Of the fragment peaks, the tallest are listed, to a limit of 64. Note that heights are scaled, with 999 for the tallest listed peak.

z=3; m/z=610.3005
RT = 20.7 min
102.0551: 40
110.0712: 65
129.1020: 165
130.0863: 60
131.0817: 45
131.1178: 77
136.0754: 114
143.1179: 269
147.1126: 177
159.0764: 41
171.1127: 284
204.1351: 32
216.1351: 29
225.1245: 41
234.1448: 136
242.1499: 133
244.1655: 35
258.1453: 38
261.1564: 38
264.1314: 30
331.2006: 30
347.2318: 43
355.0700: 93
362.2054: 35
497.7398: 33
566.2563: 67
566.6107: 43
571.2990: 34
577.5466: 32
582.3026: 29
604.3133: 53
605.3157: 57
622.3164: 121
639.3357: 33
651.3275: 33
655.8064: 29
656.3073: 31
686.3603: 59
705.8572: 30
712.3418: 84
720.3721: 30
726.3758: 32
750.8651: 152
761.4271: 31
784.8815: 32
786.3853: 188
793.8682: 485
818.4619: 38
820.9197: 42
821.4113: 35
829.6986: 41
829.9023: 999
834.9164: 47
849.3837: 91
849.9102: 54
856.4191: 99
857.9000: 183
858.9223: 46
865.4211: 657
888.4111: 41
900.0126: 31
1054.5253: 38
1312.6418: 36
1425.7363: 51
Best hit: VASAEQPRGNVDEELSK, secure
Molecular formula: C75H125N23O30 | Monoisotopic mass: 1827.8963 Da | Precursor mass error: -9.1 ppm | Backbone bonds with an ion: 9 of 16 | Organism: Homo sapiens | Measured neutral mass: 1827.880 Da
Peak assignments:
102.0551: immonium E
129.1020: y1-H2O
130.0863: y1-NH3
131.0817: internal AS-CO
143.1179: a2
147.1126: y1
159.0764: internal AS
171.1127: b2
216.1351: y2-H2O
234.1448: y2
258.1453: b3
347.2318: y3
605.3157: y5
622.3164: y11(2+)
750.8651: y13(2+)
786.3853: y14(2+)
829.9023: y15(2+)
856.4191: y16-H2O(2+)
865.4211: y16(2+)

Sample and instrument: The sample derives from Homo sapiens. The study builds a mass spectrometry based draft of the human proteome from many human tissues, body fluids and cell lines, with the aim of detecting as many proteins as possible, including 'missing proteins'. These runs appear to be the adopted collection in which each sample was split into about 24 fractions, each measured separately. The technique used to fragment the peptides was HCD.